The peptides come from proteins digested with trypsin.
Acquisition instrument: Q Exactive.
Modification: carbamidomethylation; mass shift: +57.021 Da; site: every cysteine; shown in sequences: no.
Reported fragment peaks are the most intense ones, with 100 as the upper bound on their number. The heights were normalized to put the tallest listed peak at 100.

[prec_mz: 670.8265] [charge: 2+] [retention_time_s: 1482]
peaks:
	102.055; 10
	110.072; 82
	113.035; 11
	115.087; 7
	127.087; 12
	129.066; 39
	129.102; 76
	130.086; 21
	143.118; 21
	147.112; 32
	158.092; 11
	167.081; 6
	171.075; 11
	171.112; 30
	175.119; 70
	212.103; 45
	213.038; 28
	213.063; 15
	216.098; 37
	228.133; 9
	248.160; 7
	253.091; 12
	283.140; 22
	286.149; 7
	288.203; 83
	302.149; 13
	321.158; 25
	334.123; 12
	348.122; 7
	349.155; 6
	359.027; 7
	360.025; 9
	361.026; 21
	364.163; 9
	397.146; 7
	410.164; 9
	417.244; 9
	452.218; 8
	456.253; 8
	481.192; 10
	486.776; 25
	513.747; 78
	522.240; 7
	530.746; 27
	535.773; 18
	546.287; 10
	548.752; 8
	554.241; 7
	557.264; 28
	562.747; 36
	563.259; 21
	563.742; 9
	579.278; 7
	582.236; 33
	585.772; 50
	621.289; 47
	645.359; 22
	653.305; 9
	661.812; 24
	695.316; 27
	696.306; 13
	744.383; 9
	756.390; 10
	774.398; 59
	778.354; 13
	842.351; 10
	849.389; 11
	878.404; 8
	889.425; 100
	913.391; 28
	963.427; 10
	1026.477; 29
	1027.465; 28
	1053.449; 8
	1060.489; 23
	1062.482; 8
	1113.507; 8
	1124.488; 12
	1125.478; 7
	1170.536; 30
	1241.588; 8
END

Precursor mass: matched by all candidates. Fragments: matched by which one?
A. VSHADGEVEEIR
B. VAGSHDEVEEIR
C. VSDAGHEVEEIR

VAGSHDEVEEIR, candidate B.

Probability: 0.99
Marked peaks:
mz,ion
102.055,E immonium
110.072,H immonium
129.066,internal-AG
143.118,a2
158.092,y1-NH3
171.112,b2
175.119,y1
216.098,internal-AGS
228.133,b3
253.091,internal-HD
288.203,y2
397.146,internal-GSHD
417.244,y3
452.218,b5
513.747,y8(2+)
546.287,y4
548.752,y9-NH3(2+)
557.264,y9(2+)
585.772,y10(2+)
621.289,y11(2+)
645.359,y5
661.812,parent-H2O(2+)
756.390,y6-H2O
774.398,y6
889.425,y7
1026.477,y8
1053.449,b10
1113.507,y9
1170.536,y10
1241.588,y11